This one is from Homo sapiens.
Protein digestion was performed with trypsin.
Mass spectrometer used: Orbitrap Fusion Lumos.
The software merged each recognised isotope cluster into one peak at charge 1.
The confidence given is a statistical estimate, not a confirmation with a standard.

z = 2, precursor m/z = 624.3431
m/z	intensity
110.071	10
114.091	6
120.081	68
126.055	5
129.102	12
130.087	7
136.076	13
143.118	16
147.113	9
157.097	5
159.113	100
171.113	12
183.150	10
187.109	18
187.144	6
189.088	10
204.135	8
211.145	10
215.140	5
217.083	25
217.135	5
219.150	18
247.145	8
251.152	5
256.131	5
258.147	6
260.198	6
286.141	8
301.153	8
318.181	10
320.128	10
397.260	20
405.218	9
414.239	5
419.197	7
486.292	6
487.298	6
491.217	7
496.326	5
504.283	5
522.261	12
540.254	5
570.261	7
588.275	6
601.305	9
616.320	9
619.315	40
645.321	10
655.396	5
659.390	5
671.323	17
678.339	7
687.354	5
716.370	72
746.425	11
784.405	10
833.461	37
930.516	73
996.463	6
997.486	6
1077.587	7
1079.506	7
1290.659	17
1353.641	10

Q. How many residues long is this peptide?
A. Peptide length = 11 residues.

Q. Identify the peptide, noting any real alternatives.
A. GIFPSSYVHLK (confidence 0.99)

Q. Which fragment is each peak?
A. 930.516 (y8) | 120.081 (immonium F) | 833.461 (y7) | 397.260 (y3) | 671.323 (int PSSYVH) | 143.118 (a2) | 136.076 (immonium Y) | 129.102 (y1-H2O) | 171.113 (b2) | 746.425 (y6) | 318.181 (b3) | 110.071 (immonium H) | 147.113 (y1) | 419.197 (int FPSS) | 1077.587 (y9) | 130.087 (y1-NH3) | 260.198 (y2) | 496.326 (y4) | 659.390 (y5)

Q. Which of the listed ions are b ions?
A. b2 and b3.

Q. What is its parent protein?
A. Dedicator of cytokinesis protein 4 (DOCK4, Q8N1I0), residues 55 to 65.

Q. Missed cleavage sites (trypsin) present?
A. No missed cleavages.

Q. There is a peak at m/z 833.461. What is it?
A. The ion y7 gives the peak at m/z 833.461; it corresponds to the last 7 residues (SSYVHLK), charge 1+.